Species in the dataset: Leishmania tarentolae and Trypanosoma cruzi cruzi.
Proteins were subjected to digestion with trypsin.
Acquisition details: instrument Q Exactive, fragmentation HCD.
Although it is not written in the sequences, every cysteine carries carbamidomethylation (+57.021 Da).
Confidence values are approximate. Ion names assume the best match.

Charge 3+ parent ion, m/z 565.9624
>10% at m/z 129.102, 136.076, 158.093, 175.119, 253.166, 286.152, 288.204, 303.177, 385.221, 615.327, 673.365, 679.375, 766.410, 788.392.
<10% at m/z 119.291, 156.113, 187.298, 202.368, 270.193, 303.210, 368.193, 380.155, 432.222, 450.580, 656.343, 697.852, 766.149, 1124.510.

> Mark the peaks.
y2 303.18, y1 175.12, b2-NH3 253.17, b3 385.22, y5 673.37, y1-NH3 158.09, y6 788.39, b5 615.33, y2-NH3 286.15, b2 270.19, b3-NH3 368.19, y10^2 656.34, y3 432.22

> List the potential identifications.
LRDVMHRDQIEQR
Certainty: very strong, 99%

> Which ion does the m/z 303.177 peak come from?
m/z 303.177 is identified as y2, representing the last 2 residues (QR), charge 1+.

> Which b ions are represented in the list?
b2, b3 and b5.

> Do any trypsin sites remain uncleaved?
The count is 2, after R2 and R7.